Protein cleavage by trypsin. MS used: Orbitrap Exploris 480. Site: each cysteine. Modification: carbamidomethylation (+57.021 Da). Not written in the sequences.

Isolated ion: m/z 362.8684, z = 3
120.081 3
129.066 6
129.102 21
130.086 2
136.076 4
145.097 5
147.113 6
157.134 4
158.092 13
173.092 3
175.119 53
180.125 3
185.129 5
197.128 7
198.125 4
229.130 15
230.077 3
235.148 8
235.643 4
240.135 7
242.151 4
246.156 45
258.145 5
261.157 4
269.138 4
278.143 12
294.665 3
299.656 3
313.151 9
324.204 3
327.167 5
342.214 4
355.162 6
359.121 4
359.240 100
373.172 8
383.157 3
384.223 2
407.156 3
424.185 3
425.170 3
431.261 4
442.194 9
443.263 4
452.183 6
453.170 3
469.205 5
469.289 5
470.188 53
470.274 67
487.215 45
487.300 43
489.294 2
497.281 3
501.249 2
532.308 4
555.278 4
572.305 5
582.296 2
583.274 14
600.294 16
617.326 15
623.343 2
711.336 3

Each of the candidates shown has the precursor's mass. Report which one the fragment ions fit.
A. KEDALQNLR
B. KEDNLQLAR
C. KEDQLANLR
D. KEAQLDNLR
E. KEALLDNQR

Select B (KEDNLQLAR). Matching the b and y ions to the spectrum gives 3 for A, 9 for B, 3 for C, 2 for D and 2 for E.

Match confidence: high
Identified fragments:
LA-CO internal 157.134
y1-NH3 158.092
y1 175.119
y3++ 180.125
LA internal 185.129
y2-NH3 229.130
DN internal 230.077
y4-NH3++ 235.643
b2-H2O 240.135
LQ internal 242.151
y2 246.156
b2 258.145
y3-NH3 342.214
b3-H2O 355.162
EDN internal 359.121
y3 359.240
b3 373.172
b4-H2O 469.205
y4-H2O 469.289
b4-NH3 470.188
y4-NH3 470.274
b4 487.215
y4 487.300
a5 572.305
b5-NH3 583.274
b5 600.294
b6-NH3 711.336